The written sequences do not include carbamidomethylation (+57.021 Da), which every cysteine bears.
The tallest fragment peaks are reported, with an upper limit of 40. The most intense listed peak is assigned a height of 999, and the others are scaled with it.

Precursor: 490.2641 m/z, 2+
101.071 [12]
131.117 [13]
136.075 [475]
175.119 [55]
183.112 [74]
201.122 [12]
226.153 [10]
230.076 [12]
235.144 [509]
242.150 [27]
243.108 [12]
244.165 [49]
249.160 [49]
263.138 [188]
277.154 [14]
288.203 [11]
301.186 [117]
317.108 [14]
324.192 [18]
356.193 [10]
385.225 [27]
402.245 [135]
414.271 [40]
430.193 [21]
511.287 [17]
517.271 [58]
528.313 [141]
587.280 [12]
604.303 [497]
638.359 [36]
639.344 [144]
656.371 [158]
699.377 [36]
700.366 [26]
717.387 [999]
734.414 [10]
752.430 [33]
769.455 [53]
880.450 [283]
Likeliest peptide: VYISDNLR, uncertain; alternatively VYLSDNIR, uncertain
Observed mass: 978.514 Da
Fragment ions, assuming the first:
101.071 [12] <unassigned>
131.117 [13] <unassigned>
136.075 [475] <immonium Y>
175.119 [55] <y1>
183.112 [74] <int. IS-H2O>
201.122 [12] <int. IS>
226.153 [10] <unassigned>
230.076 [12] <int. DN>
235.144 [509] <a2>
242.150 [27] <unassigned>
243.108 [12] <unassigned>
244.165 [49] <unassigned>
249.160 [49] <int. YI-CO>
263.138 [188] <b2>
277.154 [14] <int. YI>
288.203 [11] <y2>
301.186 [117] <unassigned>
317.108 [14] <int. SDN>
324.192 [18] <unassigned>
356.193 [10] <unassigned>
385.225 [27] <unassigned>
402.245 [135] <y3>
414.271 [40] <unassigned>
430.193 [21] <int. ISDN>
511.287 [17] <unassigned>
517.271 [58] <y4>
528.313 [141] <unassigned>
587.280 [12] <y5-NH3>
604.303 [497] <y5>
638.359 [36] <unassigned>
639.344 [144] <unassigned>
656.371 [158] <unassigned>
699.377 [36] <y6-H2O>
700.366 [26] <y6-NH3>
717.387 [999] <y6>
734.414 [10] <unassigned>
752.430 [33] <unassigned>
769.455 [53] <unassigned>
880.450 [283] <y7>

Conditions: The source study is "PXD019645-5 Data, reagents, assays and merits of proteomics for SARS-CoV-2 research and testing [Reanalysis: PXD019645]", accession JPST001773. The digest was prepared with trypsin. Measurements were performed with Orbitrap Fusion Lumos as the instrument.